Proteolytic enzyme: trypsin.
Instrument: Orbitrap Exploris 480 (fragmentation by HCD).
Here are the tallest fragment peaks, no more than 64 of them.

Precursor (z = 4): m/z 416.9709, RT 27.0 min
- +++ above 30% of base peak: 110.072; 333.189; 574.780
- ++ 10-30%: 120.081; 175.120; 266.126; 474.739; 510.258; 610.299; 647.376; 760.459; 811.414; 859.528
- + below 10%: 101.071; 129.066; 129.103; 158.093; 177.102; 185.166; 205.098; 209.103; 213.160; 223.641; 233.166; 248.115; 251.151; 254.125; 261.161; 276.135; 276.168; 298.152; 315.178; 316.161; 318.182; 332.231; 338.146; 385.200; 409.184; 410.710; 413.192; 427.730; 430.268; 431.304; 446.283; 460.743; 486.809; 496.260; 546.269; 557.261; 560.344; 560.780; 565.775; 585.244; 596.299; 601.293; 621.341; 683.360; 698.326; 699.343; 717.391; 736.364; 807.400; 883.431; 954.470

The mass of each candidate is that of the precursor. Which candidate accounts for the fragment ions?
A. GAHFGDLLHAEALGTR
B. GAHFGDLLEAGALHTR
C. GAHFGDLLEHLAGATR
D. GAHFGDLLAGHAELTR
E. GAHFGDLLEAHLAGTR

A
For the b and y ions, the match counts are 16 for A, 9 for B, 9 for C, 9 for D and 11 for E.

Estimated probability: 99%
Ions assigned: {"y3": 333.189, "b11^2+": 574.780, "imm. H": 110.072, "b9^2+": 474.739, "b12^2+": 610.299, "b10^2+": 510.258, "imm. F": 120.081, "b8": 811.414, "y1": 175.120, "b3": 266.126, "y3-H2O": 315.178, "y1-NH3": 158.093, "y2": 276.168, "b6": 585.244, "b7": 698.326, "b3-H2O": 248.115, "internal-HAEA": 409.184, "y3-NH3": 316.161, "b2": 129.066, "b4": 413.192, "y7": 717.391, "y8^2+": 427.730, "internal-FG-CO": 177.102, "internal-AH": 209.103, "b11-H2O^2+": 565.775, "internal-FG": 205.098, "a4": 385.200, "b12-H2O^2+": 601.293, "a2": 101.071, "internal-HAE": 338.146, "internal-LH": 251.151, "y4^2+": 223.641}
Likely interfering peptide: AGFIVLSEVGKK (3+, m/z 416.59): b3 276.135, y3 332.231, y5 560.344, y6 647.376, y7 760.459, y8 859.528